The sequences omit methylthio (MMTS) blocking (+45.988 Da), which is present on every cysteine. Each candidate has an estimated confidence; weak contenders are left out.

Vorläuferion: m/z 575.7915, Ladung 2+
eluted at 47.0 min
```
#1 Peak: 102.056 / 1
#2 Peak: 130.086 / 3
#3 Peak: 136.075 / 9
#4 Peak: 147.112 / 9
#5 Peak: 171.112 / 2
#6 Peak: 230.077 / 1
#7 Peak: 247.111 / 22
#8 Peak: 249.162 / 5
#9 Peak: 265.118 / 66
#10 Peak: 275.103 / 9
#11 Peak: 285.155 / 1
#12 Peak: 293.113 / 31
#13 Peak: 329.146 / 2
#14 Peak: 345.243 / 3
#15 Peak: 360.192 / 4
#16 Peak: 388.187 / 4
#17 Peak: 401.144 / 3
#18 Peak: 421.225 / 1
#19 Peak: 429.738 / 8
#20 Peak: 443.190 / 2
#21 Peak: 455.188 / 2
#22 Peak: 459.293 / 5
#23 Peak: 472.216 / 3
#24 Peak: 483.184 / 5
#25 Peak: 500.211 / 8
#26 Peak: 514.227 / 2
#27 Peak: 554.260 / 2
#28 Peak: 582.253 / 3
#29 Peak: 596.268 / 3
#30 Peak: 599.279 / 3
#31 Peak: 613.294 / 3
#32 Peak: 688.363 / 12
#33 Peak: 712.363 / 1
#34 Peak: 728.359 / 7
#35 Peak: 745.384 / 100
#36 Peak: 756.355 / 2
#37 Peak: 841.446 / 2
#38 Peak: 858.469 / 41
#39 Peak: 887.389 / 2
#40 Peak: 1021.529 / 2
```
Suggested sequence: EYIGNDNVVK
Certainty: firm
Competing matches: -
Mods: none | Calculated mass: 1149.5666 Da | Explained intensity: 82% | Precursor neutral mass: 1149.568 Da | Order not shown by the fragments: N5-D6, N7-V9
Assignments: 147.112 (y1), 459.293 (y4), 688.363 (y6), 745.384 (y7), 858.469 (y8), 429.738 (y8++), 1021.529 (y9), 293.113 (b2), 130.086 (y1-NH3), 728.359 (y7-NH3), 841.446 (y8-NH3), 421.225 (y8-NH3++), 275.103 (b2-H2O), 388.187 (b3-H2O), 887.389 (b8-H2O), 102.056 (a1), 265.118 (a2), 171.112 (internal-IG), 230.077 (internal-ND), 285.155 (internal-IGN), 329.146 (internal-DNV), 401.144 (internal-GNDN), 443.190 (internal-NDNV), 136.075 (Y immonium)

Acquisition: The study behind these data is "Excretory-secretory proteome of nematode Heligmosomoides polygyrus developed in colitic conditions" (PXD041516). The analysed material came from Heligmosomoides polygyrus bakeri. Conditions of this sample: material: excretory-secretory products; time: L4 stage (6 days post infection). Protease: trypsin. Acquisition instrument: LTQ Orbitrap Elite.